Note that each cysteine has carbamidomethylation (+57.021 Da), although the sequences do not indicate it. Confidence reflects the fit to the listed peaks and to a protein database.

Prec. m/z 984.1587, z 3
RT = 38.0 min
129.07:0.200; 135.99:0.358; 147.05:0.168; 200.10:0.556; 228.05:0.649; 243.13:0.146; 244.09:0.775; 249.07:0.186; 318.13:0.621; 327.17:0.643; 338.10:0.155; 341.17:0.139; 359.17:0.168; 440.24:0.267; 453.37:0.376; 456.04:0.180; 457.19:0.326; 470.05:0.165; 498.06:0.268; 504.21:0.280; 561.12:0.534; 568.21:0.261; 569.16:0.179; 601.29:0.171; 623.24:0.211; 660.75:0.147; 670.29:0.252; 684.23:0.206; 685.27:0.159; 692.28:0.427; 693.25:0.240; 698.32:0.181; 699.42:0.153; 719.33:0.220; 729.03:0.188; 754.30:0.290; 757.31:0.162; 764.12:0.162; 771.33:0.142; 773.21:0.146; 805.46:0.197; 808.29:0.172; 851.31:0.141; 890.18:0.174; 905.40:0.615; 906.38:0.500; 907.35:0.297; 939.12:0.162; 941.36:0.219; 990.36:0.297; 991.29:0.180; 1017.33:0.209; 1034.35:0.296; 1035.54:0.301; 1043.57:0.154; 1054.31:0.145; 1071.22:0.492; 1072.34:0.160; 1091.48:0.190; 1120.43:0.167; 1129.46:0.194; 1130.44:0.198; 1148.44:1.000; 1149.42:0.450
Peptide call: NIVLQWGEMPTSVAYIGTGQIMGWGNK [99%]
Modifications: none; Elemental formula: C133H204N34O38S2; Error: +0.9 ppm; Matched intensity: 44%; Backbone bonds with an ion: 14 of 26; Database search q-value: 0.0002; Observed mass: 2949.454 Da; Stretches of unproven order: N1-I2, G7-A14, Y15-I16, G19-I21, G25-N26
Peak annotations: 135.99 = imm. Y; 147.05 = y1; 200.10 = a2; 228.05 = b2; 318.13 = y3; 327.17 = b3; 440.24 = b4; 504.21 = y4; 561.12 = y5; 568.21 = b5; 692.28 = y6; 693.25 = y6 13C; 719.33 = b13-H2O^2; 754.30 = b6; 764.12 = b14^2; 990.36 = y9; 991.29 = y9 13C; 1091.48 = y10; 1130.44 = y11-H2O or b21^2; 1148.44 = y11; 1149.42 = y11 13C

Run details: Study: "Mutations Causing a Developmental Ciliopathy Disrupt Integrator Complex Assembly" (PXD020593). Species listed for the study: Drosophila melanogaster and Homo sapiens. Conditions of this sample: strain: S2. Enzyme: trypsin. The measurements were made on Orbitrap Fusion. Fragments were measured at unit resolution, so match them within 0.5 m/z.